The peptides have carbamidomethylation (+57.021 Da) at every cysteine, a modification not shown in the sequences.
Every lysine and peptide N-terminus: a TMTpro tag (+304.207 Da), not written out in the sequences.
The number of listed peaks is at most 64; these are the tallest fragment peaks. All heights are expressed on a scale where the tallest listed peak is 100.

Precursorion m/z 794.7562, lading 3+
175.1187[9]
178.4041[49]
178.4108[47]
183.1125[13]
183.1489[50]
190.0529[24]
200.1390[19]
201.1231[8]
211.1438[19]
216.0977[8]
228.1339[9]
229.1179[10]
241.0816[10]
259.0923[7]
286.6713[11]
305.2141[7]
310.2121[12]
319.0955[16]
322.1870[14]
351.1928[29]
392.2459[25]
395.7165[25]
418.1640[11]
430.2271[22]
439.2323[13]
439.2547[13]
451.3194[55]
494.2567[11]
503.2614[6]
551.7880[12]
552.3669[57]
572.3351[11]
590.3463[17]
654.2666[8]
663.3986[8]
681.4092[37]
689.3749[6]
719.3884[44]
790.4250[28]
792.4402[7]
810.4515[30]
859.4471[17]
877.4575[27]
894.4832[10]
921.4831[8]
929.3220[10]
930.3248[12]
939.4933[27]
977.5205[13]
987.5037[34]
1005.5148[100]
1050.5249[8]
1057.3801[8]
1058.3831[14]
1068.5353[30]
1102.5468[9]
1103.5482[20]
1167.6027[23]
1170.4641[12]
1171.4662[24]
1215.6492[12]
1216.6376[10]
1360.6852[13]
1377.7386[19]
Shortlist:
  SPTEASQPIVEEEETK, 99%
Chemical formula: C90[13C]14H170N20[15N]4O38
Intensity explained: 62%
Bonds covered: 13 of 15
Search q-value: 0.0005
Source protein: Probable ATP-dependent RNA helicase DDX47 (DDX47, Q9H0S4)
Organism: Homo sapiens
Specificity: one end was not made by the enzyme
Order not fixed by the main ion series: P2-T3, P8-I9
Fragment matches: y1 (451.32) | y2 (552.37) | y3 (681.41) | y4 (810.45) | y5 (939.49) | y6 (1068.54) | y7 (1167.60) | y9 (1377.74) | y9 2+ (689.37) | b1 (392.25) | b3 (590.35) | b4 (719.39) | b5 (790.43) | b6 (877.46) | b7 (1005.51) | b9 (1215.65) | y3-H2O (663.40) | y4-H2O (792.44) | y5-H2O (921.48) | y6-H2O (1050.52) | b3-H2O (572.34) | b6-H2O (859.45) | b7-H2O (987.50) | a7 (977.52) | int(PI-CO) (183.15) | int(VE-CO) (201.12) | int(PI) (211.14) | int(SQ) (216.10) | int(VE) (229.12) | int(EE-H2O) (241.08) | int(EE) (259.09) | int(PIV) (310.21) | int(PIVE) (439.25) | tag ion (305.21)

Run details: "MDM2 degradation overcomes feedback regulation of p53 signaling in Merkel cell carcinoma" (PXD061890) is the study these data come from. In terms of species, the sample is from Homo sapiens. The proteins underwent trypsin digestion. Data were collected with HCD fragmentation on Orbitrap Fusion Lumos.